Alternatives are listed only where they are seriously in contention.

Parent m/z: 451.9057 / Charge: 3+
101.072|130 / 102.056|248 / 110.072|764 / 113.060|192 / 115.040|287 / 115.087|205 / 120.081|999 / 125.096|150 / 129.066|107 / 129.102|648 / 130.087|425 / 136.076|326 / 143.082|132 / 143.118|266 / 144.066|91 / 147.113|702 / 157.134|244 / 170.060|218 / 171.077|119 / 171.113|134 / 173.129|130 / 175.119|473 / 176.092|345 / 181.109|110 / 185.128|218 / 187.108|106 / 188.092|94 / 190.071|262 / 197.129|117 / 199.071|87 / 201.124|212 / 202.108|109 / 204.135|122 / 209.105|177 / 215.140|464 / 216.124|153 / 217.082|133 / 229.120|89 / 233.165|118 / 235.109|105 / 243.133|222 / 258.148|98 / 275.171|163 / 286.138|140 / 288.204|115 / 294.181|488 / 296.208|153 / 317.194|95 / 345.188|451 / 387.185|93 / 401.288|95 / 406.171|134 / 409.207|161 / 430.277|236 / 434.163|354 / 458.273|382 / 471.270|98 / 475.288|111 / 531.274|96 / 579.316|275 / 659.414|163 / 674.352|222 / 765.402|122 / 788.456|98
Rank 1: RSTLTDTGIDFK - 0.99
Chemical formula: C58H96N16O21; Monoisotopic mass: 1352.6936 Da; Precursor mass error: +1.2 ppm; Explained intensity: 36%; Protein: ADP-ribosylation factor-related protein 1 (CELE_R186.3, Q22013); Location: 197-208; Organism: Caenorhabditis elegans; Residues whose order the peaks leave open: R1-T3, T5-D6, G8-I9
Ion assignments: 120.081 is imm. F, 129.102 is y1-H2O+, 130.087 is y1-NH3+, 147.113 is y1+, 286.138 is int GID, 294.181 is y2+, 317.194 is a3+, 345.188 is b3+, 387.185 is int DTGI, 409.207 is y3+, 430.277 is a4+, 458.273 is b4+, 579.316 is y5+, 674.352 is b6+

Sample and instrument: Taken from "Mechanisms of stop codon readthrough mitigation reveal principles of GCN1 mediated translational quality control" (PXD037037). Organisms in this study: Caenorhabditis elegans and Homo sapiens. Digestion protease: trypsin. MS/MS on Q Exactive HF, fragmentation by HCD.